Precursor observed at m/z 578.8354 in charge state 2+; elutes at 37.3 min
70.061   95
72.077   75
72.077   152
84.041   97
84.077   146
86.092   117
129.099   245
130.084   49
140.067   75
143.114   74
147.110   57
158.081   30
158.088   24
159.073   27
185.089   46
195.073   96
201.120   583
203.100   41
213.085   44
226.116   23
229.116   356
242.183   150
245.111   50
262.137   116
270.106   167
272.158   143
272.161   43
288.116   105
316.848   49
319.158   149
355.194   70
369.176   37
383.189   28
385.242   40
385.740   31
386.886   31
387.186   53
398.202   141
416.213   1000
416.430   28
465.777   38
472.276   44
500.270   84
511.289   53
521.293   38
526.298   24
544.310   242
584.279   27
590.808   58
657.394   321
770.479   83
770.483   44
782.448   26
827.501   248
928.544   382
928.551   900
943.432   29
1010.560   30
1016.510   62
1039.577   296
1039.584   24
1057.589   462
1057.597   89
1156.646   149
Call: VETGIIKPGDK
Est. probability: 99%
Mods: none
Elemental formula: C51H89N13O17
Cleavages seen: 10 of 10
Taxon: Cuniculiplasma divulgatum
Observed mass: 1155.656 Da
Fragment ions:
- y1-NH3, 130.084
- y1, 147.110
- a2, 201.120
- b2, 229.116
- int IK, 242.183
- y2-NH3, 245.111
- y2, 262.137
- int PGD, 270.106
- int TGI, 272.158
- int ETG, 288.116
- y3, 319.158
- b4-H2O, 369.176
- int TGII, 385.242
- y7 2+, 385.740
- b4, 387.186
- y4-H2O, 398.202
- y4, 416.213
- a5, 472.276
- b5, 500.270
- y5-H2O, 526.298
- y5, 544.310
- y6, 657.394
- y7, 770.479
- y8, 827.501
- y9, 928.544
- b10, 1010.560
- y10-H2O, 1039.577
- y10, 1057.589
- precursor, 1156.646

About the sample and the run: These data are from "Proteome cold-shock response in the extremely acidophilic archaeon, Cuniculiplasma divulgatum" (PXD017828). The sample originates from Cuniculiplasma divulgatum. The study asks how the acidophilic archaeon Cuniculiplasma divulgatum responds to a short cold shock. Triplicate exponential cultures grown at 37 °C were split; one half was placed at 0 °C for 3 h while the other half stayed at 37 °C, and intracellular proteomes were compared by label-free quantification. The proteins underwent trypsin digestion.